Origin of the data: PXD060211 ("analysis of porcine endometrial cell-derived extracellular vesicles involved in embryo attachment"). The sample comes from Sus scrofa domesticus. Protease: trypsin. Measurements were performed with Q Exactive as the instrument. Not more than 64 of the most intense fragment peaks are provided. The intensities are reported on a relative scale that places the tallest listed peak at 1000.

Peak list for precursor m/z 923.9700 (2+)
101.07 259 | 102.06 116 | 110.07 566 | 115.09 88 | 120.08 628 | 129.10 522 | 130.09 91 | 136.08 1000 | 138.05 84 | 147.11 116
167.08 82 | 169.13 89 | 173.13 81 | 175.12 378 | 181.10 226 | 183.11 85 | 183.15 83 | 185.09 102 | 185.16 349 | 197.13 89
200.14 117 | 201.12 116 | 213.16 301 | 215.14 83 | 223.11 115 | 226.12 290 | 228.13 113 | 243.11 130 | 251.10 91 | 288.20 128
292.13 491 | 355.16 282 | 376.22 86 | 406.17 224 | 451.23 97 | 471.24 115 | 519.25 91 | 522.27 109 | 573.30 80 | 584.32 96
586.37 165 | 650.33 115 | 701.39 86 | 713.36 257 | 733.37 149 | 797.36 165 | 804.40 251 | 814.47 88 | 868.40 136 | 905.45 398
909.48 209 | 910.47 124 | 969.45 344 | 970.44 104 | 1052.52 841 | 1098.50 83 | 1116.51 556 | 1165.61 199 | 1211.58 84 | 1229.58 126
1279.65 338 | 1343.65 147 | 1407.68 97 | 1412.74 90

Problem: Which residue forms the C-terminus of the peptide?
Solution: The residue is arginine (R).

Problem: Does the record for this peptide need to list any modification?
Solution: Yes. On the peptide: oxidation on M10 and dioxidation on M13.

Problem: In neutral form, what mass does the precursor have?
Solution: 1845.925 Da = 2 × (m/z − 1.00728).

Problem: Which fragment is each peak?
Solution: 175.12 y1; 288.20 y2; 451.23 y3; 522.27 y4; 650.33 y5; 797.36 y6; 868.40 y7; 969.45 y8; 1116.51 y9; 1343.65 y11; 213.16 b2; 376.22 b3; 733.37 y6-CH4SO; 804.40 y7-CH4SO; 905.45 y8-CH4SO; 1052.52 y9-CH4SO; 1098.50 y9-H2O; 1211.58 y10-H2O; 1279.65 y11-CH4SO; 185.16 a2; 406.17 internal YQN; 519.25 internal YQNI; 101.07 immonium Q; 120.08 immonium F; 136.08 immonium Y

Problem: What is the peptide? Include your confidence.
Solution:
- LVYQNIFTAM[Oxidation]QAM[Dioxidation]IR (0.90)

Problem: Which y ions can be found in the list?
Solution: y1, y2, y3, y4, y5, y6, y7, y8, y9 and y11.